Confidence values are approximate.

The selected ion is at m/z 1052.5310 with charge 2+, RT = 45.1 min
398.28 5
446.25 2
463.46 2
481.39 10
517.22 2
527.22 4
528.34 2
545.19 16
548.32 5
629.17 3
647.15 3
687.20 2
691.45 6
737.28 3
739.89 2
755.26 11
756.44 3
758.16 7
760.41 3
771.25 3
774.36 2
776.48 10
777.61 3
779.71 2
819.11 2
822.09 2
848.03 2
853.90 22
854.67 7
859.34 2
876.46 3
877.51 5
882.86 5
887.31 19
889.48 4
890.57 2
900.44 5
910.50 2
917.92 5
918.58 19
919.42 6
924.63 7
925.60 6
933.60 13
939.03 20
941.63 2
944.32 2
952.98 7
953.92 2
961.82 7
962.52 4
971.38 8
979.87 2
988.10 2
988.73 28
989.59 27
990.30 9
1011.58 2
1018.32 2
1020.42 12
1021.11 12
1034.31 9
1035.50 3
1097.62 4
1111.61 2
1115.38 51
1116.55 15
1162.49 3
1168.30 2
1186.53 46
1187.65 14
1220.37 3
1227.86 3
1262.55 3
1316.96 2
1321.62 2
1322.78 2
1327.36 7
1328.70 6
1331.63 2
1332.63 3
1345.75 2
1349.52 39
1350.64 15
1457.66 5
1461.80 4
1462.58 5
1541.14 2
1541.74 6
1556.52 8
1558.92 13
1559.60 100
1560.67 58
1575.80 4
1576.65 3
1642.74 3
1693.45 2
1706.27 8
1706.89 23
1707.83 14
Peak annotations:
| m/z | ion |
|---|---|
| 398.28 | b_5 |
| 517.22 | a_6 |
| 527.22 | b_6-H2O |
| 545.19 | b_6 |
| 548.32 | y_5 |
| 629.17 | y_6-H2O |
| 647.15 | y_6 |
| 737.28 | b_8-H2O |
| 755.26 | b_8 |
| 756.44 | b_8 13C |
| 760.41 | y_7 |
| 853.90 | y_15++ |
| 889.48 | y_8 |
| 890.57 | y_8 13C |
| 900.44 | b_9-H2O |
| 918.58 | b_9 |
| 919.42 | b_9 13C |
| 933.60 | b_18++ |
| 939.03 | y_17++ |
| 971.38 | b_10-H2O |
| 988.73 | y_18++ |
| 1018.32 | y_9 |
| 1115.38 | y_10 |
| 1116.55 | y_10 13C |
| 1186.53 | y_11 |
| 1187.65 | y_11 13C |
| 1331.63 | y_12-H2O |
| 1349.52 | y_12 |
| 1350.64 | y_12 13C |
| 1457.66 | b_14 |
| 1462.58 | y_13 |
| 1541.74 | y_14-H2O |
| 1556.52 | b_15 |
| 1559.60 | y_14 |
| 1560.67 | y_14 13C |
| 1706.89 | y_15 |
| 1707.83 | y_15 13C |
Best candidate: GAVGIM[+15.9949]PIYAPEELVHATGY
Confidence: 0.99
Mods: oxidation on M6
Measured neutral mass: 2103.047 Da
Specificity: one end was not made by the enzyme
Stretches of unproven order: G1-A2, G4-I5, H16-T18, G19-Y20

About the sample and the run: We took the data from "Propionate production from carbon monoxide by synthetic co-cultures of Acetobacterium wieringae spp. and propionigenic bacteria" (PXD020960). The study's record names Acetobacterium wieringae and Anaerotignum neopropionicum DSM 3847. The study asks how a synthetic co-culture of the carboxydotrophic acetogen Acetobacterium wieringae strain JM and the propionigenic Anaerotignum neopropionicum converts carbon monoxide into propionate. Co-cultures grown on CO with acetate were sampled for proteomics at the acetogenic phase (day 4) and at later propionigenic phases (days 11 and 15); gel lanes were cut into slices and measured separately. Conditions of this sample: strain: Acetobacterium wieringae strain JM + Anaerotignum neopropionicum DSM 3847; material: cell pellet; treatment: carbon monoxide with 20 mM acetate; medium: basal medium with 1 mM formate, 0.1 g/L yeast extract, 20 mM acetate, CO/N2/CO2 (50:30:20) headspace; time: day 15; extract: SDS lysate, in-gel trypsin digest; fraction: gel slice 2. Peptides were generated by digestion with trypsin. Spectra were recorded on LTQ Orbitrap using CID fragmentation. MS2 resolution: low (0.5 m/z tolerance).